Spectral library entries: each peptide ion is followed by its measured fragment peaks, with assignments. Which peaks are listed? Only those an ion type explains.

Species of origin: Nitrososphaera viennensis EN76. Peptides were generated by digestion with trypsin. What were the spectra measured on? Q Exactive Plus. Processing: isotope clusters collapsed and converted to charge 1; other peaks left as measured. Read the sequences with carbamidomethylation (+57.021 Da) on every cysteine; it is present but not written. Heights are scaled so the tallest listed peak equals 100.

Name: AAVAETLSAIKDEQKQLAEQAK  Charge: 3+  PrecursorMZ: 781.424
171.112 15 int AV
173.093 2 int AE-CO
201.087 8 int AE
213.088 2 int ET-H2O
218.150 7 y2
231.099 2 int ET
242.150 61 b3
284.125 8 int AET-H2O
285.192 4 a4
302.136 11 int AET
313.187 13 b4
329.144 2 int AEQ
346.208 6 y3
371.192 2 int AVAE
442.230 2 b5
475.252 4 y4
525.263 2 b6-H2O
546.288 13 y5
644.330 3 y11++
659.373 11 y6
764.922 4 y13++
770.410 5 y7-NH3
787.429 15 y7
915.525 6 y8
1007.038 2 y18-NH3++
1042.050 3 y19-H2O++
1172.626 4 y10
1287.658 20 y11
1415.759 13 y12
1599.878 5 y14
1686.903 49 y15
1799.977 19 y16
1901.038 50 y17
2030.082 48 y18
2101.115 100 y19
How sure: very strong, 98%

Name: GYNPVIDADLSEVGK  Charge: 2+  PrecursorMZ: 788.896
129.103 21 y1-H2O
130.086 3 y1-NH3
136.076 29 immonium Y
147.113 8 y1
169.133 62 int PV-CO
186.124 3 y2-H2O
193.097 84 a2
197.129 48 int PV
201.124 2 int LS
204.134 24 y2
212.104 12 int NP
221.092 39 b2
303.203 18 y3
310.212 12 int PVI
311.172 15 int NPV
335.135 28 b3
415.182 6 int IDAD
424.255 3 int NPVI
425.239 5 int PVID
432.186 10 b4
432.243 5 y4
503.263 3 a5
514.231 12 b5-NH3
519.276 20 y5
531.257 3 b5
611.305 6 int PVIDAD
621.838 3 y12++
632.362 15 y6
747.391 6 y7
818.424 22 y8
933.453 82 y9
1046.539 100 y10
1145.601 16 y11
1242.659 83 y12
How sure: very strong, 99%

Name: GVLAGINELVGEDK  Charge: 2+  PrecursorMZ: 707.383
129.102 71 a2
130.086 1 y1-NH3
147.113 7 y1
157.097 56 b2
157.133 18 int LA-CO
185.129 24 int LA
228.134 6 int IN
242.150 17 int LAG
244.094 8 int NE
262.140 26 y2
270.181 90 b3
285.155 12 int GIN
313.223 8 a4
341.220 12 b4
356.190 2 int AGIN
357.178 10 int INE
370.244 10 a5
391.183 2 y3
398.239 9 b5
401.167 1 int VGED
414.200 8 int GINE
448.204 68 y4
456.244 4 int NELV
470.263 1 int INEL
483.329 6 a6
511.329 1 b6
547.271 34 y5
660.356 24 y6
737.389 1 b8-NH3
771.381 1 y7-H2O
789.399 14 y7
886.411 1 y8-NH3
903.443 63 y8
1016.526 15 y9
1055.527 1 y10-H2O
1073.547 100 y10
1126.581 2 y11-H2O
1144.584 72 y11
1257.665 12 y12
How sure: very strong, 99%

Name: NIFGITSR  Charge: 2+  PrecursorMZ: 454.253
86.097 46 immonium L/I
87.055 2 a1
120.081 9 immonium F
175.119 8 y1
200.139 100 a2
228.134 10 b2
346.170 2 y3-NH3
476.284 2 y4
533.305 19 y5
680.371 69 y6
How sure: strong, 95%

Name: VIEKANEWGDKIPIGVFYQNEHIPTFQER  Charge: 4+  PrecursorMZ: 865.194
240.134 8 int EK-H2O
244.129 3 int DK
251.149 1 int HI
258.144 2 int EK
268.165 5 int PIG
301.150 2 int GDK
304.164 1 y2
339.240 4 int KIP
342.202 2 b3
367.233 6 int PIGV
432.220 1 y3
487.229 2 int WGDK
541.335 3 b5
579.287 2 y4
677.362 2 int PIGVFY
760.365 2 y6-NH3
777.388 100 y6
781.369 2 y12++
784.423 5 b7
890.469 14 y7
970.503 5 b8
1027.529 15 b9
1125.535 1 b10-NH3
1142.547 14 b10
1156.571 9 y9
1252.623 2 b11-H2O
1270.642 28 b11
1365.716 8 b12-H2O
1383.723 35 b12
1398.664 3 y11
1561.741 4 y12
1708.808 8 y13
1807.894 2 y14
1864.895 21 y15
1977.975 3 y16
2058.023 8 y17-NH3
2075.035 96 y17
3245.587 6 y27
How sure: very strong, 99%